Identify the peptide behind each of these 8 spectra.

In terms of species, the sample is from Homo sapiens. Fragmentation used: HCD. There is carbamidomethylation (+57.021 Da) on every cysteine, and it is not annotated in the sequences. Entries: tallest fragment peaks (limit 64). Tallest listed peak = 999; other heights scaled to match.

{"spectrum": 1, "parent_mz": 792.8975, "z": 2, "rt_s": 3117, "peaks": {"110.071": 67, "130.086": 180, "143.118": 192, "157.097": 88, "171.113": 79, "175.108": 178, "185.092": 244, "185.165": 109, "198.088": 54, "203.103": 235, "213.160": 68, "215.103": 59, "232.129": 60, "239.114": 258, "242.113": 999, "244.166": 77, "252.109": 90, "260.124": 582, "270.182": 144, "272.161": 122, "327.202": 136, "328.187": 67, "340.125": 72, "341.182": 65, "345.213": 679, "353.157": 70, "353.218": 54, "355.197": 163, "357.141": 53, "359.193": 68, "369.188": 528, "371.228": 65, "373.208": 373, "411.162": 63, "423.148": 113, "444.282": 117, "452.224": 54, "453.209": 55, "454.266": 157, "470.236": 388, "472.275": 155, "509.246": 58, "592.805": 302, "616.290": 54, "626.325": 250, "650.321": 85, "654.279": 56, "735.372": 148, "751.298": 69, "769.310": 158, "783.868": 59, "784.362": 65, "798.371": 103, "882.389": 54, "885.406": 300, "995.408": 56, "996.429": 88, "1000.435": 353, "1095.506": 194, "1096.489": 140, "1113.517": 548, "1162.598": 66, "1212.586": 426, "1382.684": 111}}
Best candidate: TTGIVLDSGDGVTHNV, confident, 99%
Error: +0.8 ppm
Bond coverage: 11 of 15
Fragment assignments: 110.07 H immonium | 143.12 internal GI-CO | 157.10 internal GV | 171.11 internal GI | 175.11 a2 | 185.09 b2-H2O | 185.17 internal IV-CO | 203.10 b2 | 213.16 internal IV | 215.10 y2-NH3 | 232.13 y2 | 239.11 internal TH | 242.11 b3-H2O | 252.11 internal HN | 260.12 b3 | 270.18 internal GIV | 272.16 internal TGI | 328.19 internal VLD | 345.21 a4 | 353.16 internal THN | 355.20 b4-H2O | 369.19 y3 | 371.23 internal TGIV | 373.21 b4 | 444.28 a5 | 452.22 y4-H2O | 453.21 y4-NH3 | 454.27 b5-H2O | 470.24 y4 | 472.28 b5 | 626.33 y6 | 798.37 y8 | 885.41 y9 | 1000.44 y10 | 1095.51 y11-H2O | 1096.49 y11-NH3 | 1113.52 y11 | 1212.59 y12 | 1382.68 y14

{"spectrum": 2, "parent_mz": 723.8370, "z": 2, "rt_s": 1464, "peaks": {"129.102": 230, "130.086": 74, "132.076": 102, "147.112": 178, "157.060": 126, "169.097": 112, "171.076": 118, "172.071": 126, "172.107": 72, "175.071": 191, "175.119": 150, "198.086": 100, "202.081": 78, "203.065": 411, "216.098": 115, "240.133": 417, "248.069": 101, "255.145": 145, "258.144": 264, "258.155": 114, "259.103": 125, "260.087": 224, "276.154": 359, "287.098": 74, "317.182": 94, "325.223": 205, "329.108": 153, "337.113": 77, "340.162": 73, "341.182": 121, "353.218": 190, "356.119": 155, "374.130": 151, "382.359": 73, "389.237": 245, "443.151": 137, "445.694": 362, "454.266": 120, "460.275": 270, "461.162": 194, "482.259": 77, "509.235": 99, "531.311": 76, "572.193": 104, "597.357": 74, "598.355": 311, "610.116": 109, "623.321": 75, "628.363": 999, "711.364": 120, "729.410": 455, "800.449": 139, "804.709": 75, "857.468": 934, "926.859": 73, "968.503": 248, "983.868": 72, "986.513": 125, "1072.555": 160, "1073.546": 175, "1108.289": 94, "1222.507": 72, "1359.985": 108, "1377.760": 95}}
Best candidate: SDGNSQ(+0.98)GATPAAIEK, confident, 99%
Error: -2.7 ppm
Bond coverage: 13 of 14
Taxon: Homo sapiens
Fragment assignments: 129.10 y1-H2O | 130.09 y1-NH3 | 147.11 y1 | 169.10 internal PA | 172.07 internal GN | 175.07 a2 | 202.08 internal NS | 203.07 b2 | 240.13 internal PAA | 258.14 y2-H2O | 259.10 internal GNS | 260.09 b3 | 276.15 y2 | 287.10 internal DGN | 341.18 internal ATPA | 353.22 internal PAAI | 356.12 b4-H2O | 374.13 b4 | 389.24 y3 | 443.15 b5-H2O | 460.28 y4 | 461.16 b5 | 482.26 internal PAAIE | 531.31 y5 | 572.19 b6-H2O | 628.36 y6 | 729.41 y7 | 800.45 y8 | 857.47 y9 | 968.50 y10-H2O | 986.51 y10 | 1073.55 y11

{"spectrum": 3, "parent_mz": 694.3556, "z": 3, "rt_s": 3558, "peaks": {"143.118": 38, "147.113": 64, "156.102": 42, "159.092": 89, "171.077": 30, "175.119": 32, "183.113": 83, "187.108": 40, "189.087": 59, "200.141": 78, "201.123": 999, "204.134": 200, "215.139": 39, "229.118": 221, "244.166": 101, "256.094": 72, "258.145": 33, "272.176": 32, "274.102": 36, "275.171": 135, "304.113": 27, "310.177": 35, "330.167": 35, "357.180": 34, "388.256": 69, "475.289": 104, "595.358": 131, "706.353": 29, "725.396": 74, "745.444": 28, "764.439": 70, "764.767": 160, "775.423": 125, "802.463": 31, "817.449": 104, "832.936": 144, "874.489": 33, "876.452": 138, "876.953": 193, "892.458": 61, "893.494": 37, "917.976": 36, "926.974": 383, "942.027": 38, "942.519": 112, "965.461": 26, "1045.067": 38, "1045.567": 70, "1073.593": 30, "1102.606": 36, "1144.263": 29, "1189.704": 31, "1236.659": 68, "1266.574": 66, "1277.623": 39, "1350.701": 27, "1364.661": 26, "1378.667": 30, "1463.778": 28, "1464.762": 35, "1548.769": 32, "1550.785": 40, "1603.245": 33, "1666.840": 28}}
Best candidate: DITSDTSGDFRNALLSLAKG, fairly confident, 90%
Error: +0.6 ppm
Bond coverage: 9 of 19
Taxon: Homo sapiens
Fragment assignments: 171.08 internal TS-H2O | 187.11 y2-NH3 | 189.09 internal TS | 200.14 internal AK | 201.12 a2 | 204.13 y2 | 215.14 internal IT | 229.12 b2 | 258.15 y3-NH3 | 275.17 y3 | 304.11 internal TSD | 330.17 b3 | 388.26 y4 | 475.29 y5 | 595.36 y11 2+ | 775.42 y15 2+ | 832.94 y16 2+ | 876.45 y17 2+ | 876.95 y17 2+ 13C | 917.98 y18-H2O 2+ | 926.97 y18 2+ | 1189.70 y11

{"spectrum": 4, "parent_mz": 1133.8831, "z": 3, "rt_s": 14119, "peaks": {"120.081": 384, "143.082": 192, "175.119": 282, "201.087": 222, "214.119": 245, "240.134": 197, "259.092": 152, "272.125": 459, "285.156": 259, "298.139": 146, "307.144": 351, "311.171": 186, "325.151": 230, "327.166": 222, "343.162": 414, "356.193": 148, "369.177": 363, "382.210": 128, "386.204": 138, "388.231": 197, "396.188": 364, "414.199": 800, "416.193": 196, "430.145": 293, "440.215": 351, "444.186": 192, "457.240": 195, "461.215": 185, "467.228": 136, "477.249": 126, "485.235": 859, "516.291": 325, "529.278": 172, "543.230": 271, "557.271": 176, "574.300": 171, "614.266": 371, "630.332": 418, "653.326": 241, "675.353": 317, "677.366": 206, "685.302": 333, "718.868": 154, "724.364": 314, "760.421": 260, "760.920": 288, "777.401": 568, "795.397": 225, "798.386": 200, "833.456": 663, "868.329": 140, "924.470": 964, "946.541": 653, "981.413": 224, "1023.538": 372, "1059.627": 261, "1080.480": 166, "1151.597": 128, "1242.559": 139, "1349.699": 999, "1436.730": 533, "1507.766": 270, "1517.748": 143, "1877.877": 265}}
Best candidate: AEAAAAPAAASGPNQMSFTFASPTQVFFNGANVR at M+1, fairly confident, 90%
Bond coverage: 19 of 33
Taxon: Homo sapiens
Fragment assignments: 120.08 F immonium | 143.08 internal AA | 175.12 y1 | 201.09 b2 | 214.12 internal NV | 240.13 internal AAP | 272.13 b3 | 285.16 internal ANV | 311.17 internal AAAP | 325.15 b4-H2O | 327.17 internal PTQ | 343.16 b4 | 386.20 a5 | 388.23 y3 | 396.19 b5-H2O | 414.20 b5 | 457.24 a6 | 467.23 b6-H2O | 485.24 b6 | 516.29 y5 | 630.33 y6 | 653.33 b8 | 675.35 y12 2+ | 718.87 y13 2+ | 724.36 b9 | 777.40 y7 | 795.40 b10 | 924.47 y8 | 1023.54 y9 | 1151.60 y10 | 1349.70 y12 | 1436.73 y13 | 1507.77 y14

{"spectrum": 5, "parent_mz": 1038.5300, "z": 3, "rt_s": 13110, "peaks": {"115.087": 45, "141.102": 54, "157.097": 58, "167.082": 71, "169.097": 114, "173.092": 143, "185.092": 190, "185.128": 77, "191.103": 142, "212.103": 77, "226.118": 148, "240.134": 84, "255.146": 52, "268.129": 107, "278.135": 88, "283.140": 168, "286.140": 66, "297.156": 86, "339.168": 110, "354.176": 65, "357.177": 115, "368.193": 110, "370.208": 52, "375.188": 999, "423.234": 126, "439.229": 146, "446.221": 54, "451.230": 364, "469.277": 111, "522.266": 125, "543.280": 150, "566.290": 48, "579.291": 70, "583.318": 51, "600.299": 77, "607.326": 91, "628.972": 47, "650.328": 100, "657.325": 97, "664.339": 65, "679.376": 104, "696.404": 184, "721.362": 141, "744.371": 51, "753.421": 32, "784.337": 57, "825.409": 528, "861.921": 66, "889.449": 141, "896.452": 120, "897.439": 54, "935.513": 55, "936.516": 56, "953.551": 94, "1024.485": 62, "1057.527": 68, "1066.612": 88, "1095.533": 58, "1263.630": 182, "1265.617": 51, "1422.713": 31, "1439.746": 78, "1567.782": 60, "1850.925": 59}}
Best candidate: ALANVNIGSLICN(+0.98)VGAGGPAPAAGAAPAGGPAPSTA, fairly confident, 90%; else ALANVNIGSLICNVGAGGPAPAAGAAPAGGPAPSTA at M+1, doubtful, 10%
Deamidation and a 13C precursor both add about 1 Da.
Error: +2.3 ppm
Bond coverage: 19 of 35
Taxon: Homo sapiens
Fragment assignments (best match): 141.10 internal PA-CO | 157.10 internal VG | 167.08 internal PS-H2O | 169.10 internal PA | 173.09 y2-H2O | 185.09 internal PS | 185.13 b2 | 191.10 y2 | 212.10 internal GGP | 226.12 internal GPA | 240.13 internal APA | 268.13 internal PST-H2O | 278.14 y3 | 283.14 internal AGGP | 286.14 internal PST | 297.16 internal PAAG | 357.18 y4-H2O | 368.19 internal PAAGA | 370.21 b4 | 375.19 y4 | 439.23 internal PAAGAA | 446.22 y5 | 451.23 internal PAGGPA | 469.28 b5 | 543.28 y6 | 566.29 b6-NH3 | 583.32 b6 | 600.30 y7 | 657.33 y8 | 679.38 b7-NH3 | 696.40 b7 | 753.42 b8 | 825.41 y10 | 896.45 y11 | 936.52 b10-NH3 | 953.55 b10 | 1066.61 b11 | 1095.53 y14 | 1263.63 y16 | 1850.93 b20

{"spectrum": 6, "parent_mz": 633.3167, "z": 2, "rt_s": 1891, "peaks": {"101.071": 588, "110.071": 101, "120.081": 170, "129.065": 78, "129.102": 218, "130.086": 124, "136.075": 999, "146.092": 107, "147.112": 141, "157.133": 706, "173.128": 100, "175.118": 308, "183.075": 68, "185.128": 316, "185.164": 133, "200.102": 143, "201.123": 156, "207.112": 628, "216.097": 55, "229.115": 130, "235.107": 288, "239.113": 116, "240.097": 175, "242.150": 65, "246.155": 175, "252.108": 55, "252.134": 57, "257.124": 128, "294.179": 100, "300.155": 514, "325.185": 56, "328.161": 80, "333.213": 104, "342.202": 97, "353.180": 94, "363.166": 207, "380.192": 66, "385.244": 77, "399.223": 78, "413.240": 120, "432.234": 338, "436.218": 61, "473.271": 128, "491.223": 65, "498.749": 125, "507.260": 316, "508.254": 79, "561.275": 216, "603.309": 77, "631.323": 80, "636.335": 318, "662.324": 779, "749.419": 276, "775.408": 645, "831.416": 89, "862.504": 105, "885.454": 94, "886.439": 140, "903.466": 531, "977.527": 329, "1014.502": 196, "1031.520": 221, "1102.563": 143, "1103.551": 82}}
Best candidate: YAQQLTEWAR, confident, 99%
Error: -0.9 ppm
Bond coverage: 9 of 9
Taxon: Homo sapiens
Fragment assignments: 101.07 Q immonium | 136.08 Y immonium | 175.12 y1 | 200.10 internal AQ | 207.11 a2 | 235.11 b2 | 242.15 internal QL | 246.16 y2 | 257.12 internal QQ | 328.16 internal AQQ | 363.17 b3 | 432.23 y3 | 491.22 b4 | 507.26 y8-H2O 2+ | 561.28 y4 | 662.32 y5 | 775.41 y6 | 885.45 y7-H2O | 886.44 y7-NH3 | 903.47 y7 | 1014.50 y8-NH3 | 1031.52 y8 | 1102.56 y9

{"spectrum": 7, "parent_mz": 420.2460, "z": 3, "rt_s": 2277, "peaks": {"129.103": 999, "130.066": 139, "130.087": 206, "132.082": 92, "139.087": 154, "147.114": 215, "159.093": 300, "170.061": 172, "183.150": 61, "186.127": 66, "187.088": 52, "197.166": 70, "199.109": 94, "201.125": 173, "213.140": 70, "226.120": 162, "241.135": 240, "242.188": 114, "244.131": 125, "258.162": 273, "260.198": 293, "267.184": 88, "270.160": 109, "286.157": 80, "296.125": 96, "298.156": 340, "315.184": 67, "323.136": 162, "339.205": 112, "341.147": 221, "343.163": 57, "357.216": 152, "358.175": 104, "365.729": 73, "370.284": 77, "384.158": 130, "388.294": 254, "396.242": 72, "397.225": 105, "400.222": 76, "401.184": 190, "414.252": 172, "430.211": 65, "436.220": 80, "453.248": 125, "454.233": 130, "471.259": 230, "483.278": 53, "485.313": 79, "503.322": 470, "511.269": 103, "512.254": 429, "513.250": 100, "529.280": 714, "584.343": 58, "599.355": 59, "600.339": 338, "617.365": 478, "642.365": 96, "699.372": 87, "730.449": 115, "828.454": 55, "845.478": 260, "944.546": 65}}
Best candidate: KWVDINDKLK, confident, 99%
Error: +6.4 ppm
Bond coverage: 8 of 9
Taxon: Homo sapiens
Fragment assignments: 129.10 y1-H2O | 130.09 y1-NH3 | 147.11 y1 | 159.09 W immonium | 242.19 y2-H2O | 244.13 internal DK | 258.16 internal WV-CO | 260.20 y2 | 286.16 internal WV | 298.16 b2-NH3 | 315.18 b2 | 343.16 internal DIN | 357.22 y6-NH3 2+ | 358.18 internal NDK | 365.73 y6 2+ | 370.28 y3-H2O | 388.29 y3 | 396.24 b3-H2O | 397.23 b3-NH3 | 401.18 internal WVD | 414.25 b3 | 436.22 b7 2+ | 471.26 internal INDK | 485.31 y4-H2O | 503.32 y4 | 511.27 b4-H2O | 512.25 b4-NH3 | 529.28 b4 | 599.36 y5-H2O | 600.34 y5-NH3 | 617.37 y5 | 642.37 b5 | 730.45 y6 | 828.45 y7-NH3 | 845.48 y7 | 944.55 y8

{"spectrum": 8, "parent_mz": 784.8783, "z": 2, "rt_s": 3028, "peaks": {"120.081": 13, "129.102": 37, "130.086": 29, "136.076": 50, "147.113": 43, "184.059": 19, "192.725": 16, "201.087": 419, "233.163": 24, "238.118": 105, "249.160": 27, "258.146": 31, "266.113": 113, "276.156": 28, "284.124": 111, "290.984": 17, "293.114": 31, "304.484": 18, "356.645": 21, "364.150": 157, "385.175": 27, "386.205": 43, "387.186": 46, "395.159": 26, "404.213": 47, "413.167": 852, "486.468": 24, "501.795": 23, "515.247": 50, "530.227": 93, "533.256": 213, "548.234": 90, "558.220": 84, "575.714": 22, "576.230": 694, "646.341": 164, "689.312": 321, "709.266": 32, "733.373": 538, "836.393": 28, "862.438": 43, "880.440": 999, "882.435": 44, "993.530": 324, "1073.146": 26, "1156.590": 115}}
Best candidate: (-17.03)-QTAEYIFSLEQEK, confident, 99%
Error: +0.9 ppm
Bond coverage: 10 of 12
Taxon: Homo sapiens
Fragment assignments: 120.08 F immonium | 129.10 y1-H2O | 130.09 y1-NH3 | 136.08 Y immonium | 147.11 y1 | 201.09 internal AE | 258.15 y2-H2O | 266.11 b3-H2O | 276.16 y2 | 284.12 b3 | 293.11 internal EY | 364.15 internal AEY | 385.18 a4 | 386.21 y3-H2O | 387.19 y3-NH3 | 395.16 b4-H2O | 404.21 y3 | 413.17 b4 | 515.25 y4-H2O | 533.26 y4 | 548.23 a5 | 558.22 b5-H2O | 576.23 b5 | 646.34 y5 | 689.31 b6 | 733.37 y6 | 862.44 y7-H2O | 880.44 y7 | 993.53 y8 | 1156.59 y9